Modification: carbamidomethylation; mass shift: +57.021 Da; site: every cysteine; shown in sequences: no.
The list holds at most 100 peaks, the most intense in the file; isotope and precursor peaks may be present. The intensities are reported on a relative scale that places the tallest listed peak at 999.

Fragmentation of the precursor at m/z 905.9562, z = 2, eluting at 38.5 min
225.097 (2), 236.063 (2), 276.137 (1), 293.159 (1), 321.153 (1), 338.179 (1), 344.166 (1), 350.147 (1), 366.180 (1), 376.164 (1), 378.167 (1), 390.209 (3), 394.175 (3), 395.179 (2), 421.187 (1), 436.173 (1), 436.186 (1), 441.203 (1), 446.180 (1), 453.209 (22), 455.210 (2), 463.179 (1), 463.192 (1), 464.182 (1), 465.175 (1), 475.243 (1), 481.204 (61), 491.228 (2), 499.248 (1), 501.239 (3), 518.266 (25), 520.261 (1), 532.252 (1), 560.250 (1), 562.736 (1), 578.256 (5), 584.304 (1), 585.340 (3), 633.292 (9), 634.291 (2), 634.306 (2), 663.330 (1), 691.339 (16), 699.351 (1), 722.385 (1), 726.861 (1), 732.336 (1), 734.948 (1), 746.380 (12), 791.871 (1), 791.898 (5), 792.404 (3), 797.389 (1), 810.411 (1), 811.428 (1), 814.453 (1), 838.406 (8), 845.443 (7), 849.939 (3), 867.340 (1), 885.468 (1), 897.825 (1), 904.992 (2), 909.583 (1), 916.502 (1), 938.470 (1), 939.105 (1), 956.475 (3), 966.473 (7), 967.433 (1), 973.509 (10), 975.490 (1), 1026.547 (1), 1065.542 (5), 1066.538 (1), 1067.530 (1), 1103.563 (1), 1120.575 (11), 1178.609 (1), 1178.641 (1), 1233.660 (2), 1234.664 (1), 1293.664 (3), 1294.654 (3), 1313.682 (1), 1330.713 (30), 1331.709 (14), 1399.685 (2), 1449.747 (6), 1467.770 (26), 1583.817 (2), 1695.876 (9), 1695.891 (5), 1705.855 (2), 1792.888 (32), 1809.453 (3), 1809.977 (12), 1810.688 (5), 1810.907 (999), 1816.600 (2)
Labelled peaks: y3 at 390.209 | y4 at 518.266 | y5 at 633.292 | y6 at 746.380 | y7 at 845.443 | y8 at 973.509 | y9 at 1120.575 | y10 at 1233.660 | y11 at 1330.713 | y12 at 1467.770 | y13 2+ at 791.898 | y14 at 1695.876 | b4 at 481.204 | b5 at 578.256 | b6 at 691.339 | b7 at 838.406 | b8 at 966.473 | b9 at 1065.542 | y4-NH3 at 501.239 | y8-NH3 at 956.475 | y11-NH3 at 1313.682 | y12-H2O at 1449.747 | b4-H2O at 463.192 | b5-H2O at 560.250 | a4 at 453.209 | a7 at 810.411 | a8 at 938.470 | p at 1810.907 | y5 isotope at 634.291 | y13 2+ isotope at 792.404 | b9 isotope at 1066.538 | y10 isotope at 1234.664 | y11 isotope at 1331.709
Best candidate: DLDHPIFQVIDQQSR
Certainty: 0.90
Competing matches: n/a
Elemental formula: C79H123N23O26
Calculated mass: 1809.9010 Da
Mass error: -1.7 ppm
Cleavages seen: 12 of 14
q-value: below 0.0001
Source protein: TonB dependent receptor (CCNA_03615, A0A0H3CDK2)
Residues: 318-332
Taxon: Caulobacter vibrioides
Residues whose order the peaks leave open: Q13-R15

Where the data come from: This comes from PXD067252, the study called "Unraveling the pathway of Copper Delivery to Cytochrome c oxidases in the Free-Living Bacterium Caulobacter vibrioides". Source species: Caulobacter vibrioides NA1000. Experimental condition: strain: NA1000; material: whole cells. Enzyme used for proteolysis: trypsin. Source instrument: timsTOF Pro.